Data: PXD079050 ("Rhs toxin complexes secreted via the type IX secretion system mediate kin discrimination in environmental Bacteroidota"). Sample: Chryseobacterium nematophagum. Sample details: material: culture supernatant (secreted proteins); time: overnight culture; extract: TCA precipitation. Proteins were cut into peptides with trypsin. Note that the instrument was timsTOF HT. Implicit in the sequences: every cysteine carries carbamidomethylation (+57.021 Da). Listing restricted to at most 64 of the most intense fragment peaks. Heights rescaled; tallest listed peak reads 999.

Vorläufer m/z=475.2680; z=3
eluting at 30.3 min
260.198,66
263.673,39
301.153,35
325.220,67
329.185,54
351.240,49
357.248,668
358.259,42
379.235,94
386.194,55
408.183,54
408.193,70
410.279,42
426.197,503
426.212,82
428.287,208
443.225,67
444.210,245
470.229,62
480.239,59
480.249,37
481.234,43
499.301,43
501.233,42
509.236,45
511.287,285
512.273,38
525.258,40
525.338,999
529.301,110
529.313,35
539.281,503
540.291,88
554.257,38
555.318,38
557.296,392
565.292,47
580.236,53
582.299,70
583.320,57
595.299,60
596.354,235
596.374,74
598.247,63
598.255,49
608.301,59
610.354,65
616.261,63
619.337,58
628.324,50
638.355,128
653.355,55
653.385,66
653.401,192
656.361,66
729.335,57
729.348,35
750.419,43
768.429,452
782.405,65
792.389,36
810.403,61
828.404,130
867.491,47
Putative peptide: EAKDIVDGAPAPIK
Assignment confidence: 99%
Alternative assignments: none found
Modifications: none
Formula: C63H106N16O21
Precursor mass error: +7.2 ppm
Explained intensity: 67%
Bond coverage: 10 of 13
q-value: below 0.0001
Organism: Chryseobacterium nematophagum
Order not shown by the fragments: E1-K3, I13-K14
Annotated peaks:
y5: 525.338
y3: 357.248
b4-H2O: 426.197
b5-H2O: 539.281
y8: 768.429
b5: 557.296
b4: 444.210
y4: 428.287
y7: 653.401
b8: 828.404
b6-H2O: 638.355
a5: 529.301
PAPI internal: 379.235
y6: 596.374
y2: 260.198
b6: 656.361
b8-H2O: 810.403
b7++: 386.194
b3: 329.185
y9: 867.491
y8-H2O: 750.419
y4-H2O: 410.279
b11-H2O++: 525.258